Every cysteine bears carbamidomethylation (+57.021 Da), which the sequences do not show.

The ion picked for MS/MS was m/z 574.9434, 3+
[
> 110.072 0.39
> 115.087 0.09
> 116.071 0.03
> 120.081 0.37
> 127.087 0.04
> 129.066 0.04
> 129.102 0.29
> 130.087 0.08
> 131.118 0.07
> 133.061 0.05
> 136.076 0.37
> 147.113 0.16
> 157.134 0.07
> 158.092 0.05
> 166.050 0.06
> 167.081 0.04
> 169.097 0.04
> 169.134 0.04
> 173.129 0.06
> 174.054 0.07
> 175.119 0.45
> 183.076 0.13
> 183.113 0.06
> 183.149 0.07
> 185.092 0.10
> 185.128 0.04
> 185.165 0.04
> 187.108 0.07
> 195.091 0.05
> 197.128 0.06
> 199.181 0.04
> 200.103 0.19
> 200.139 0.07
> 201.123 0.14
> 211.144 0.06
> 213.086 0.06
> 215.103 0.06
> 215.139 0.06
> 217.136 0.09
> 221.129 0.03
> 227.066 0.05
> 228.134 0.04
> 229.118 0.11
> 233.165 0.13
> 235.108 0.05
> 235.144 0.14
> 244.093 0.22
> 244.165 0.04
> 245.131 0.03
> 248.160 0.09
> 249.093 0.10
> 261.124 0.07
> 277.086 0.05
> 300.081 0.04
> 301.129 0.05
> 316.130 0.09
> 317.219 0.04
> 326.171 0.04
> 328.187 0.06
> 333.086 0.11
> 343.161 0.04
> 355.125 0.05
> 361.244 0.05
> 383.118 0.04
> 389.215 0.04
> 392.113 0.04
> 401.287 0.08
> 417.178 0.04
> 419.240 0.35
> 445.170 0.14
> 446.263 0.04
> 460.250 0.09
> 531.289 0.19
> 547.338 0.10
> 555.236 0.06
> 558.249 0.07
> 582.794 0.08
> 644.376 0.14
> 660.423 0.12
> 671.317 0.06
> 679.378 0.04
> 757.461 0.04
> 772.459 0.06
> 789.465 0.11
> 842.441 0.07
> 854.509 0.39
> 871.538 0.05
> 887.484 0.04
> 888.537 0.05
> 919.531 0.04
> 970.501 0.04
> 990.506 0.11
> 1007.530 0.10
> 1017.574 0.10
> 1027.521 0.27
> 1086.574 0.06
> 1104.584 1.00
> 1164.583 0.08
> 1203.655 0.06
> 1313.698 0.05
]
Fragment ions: 175.12 is y1 +R | 419.24 is y3 +PF | 547.34 is y4 +K | 660.42 is y5 +L | 789.47 is y6 +E | 1007.53 is y7 +W(diox) | 1104.58 is y8 +P | 1203.66 is y9 +V | 277.09 is b2 +M(ox)E | 392.11 is b3 +D | 158.09 is y1-NH3 | 990.51 is y7-NH3 | 1086.57 is y8-H2O | 1313.70 is y10-H2O | 213.09 is b2-CH4SO | 249.09 is a2 | 343.16 is int(DQV) | 445.17 is int(PW(diox)E) | 120.08 is imm(F)
Putative IDs: {"M(ox)EDQVPW(diox)ELKPFR": "very likely"}
Modifications: oxidation on M1 and dioxidation on W7
Molecular formula: C77H115N19O24S
Intensity explained: 32%
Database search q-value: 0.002
Residues whose order the peaks leave open: M1-E2, P11-F12

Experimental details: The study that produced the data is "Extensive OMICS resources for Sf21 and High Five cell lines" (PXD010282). The study's record names Spodoptera frugiperda and Trichoplusia ni. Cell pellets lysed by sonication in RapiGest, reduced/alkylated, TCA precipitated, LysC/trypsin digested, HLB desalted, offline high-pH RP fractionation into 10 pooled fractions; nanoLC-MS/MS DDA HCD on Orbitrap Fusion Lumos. Recorded for this sample: strain: Sf21; material: cells; extract: tryptic peptides, high pH reversed-phase prefractionated; method: MaxQuant Andromeda peak list, HCD FTMS. Protease for the digest: trypsin. Where isotope peaks gave a fragment's charge, it was converted to its singly charged m/z.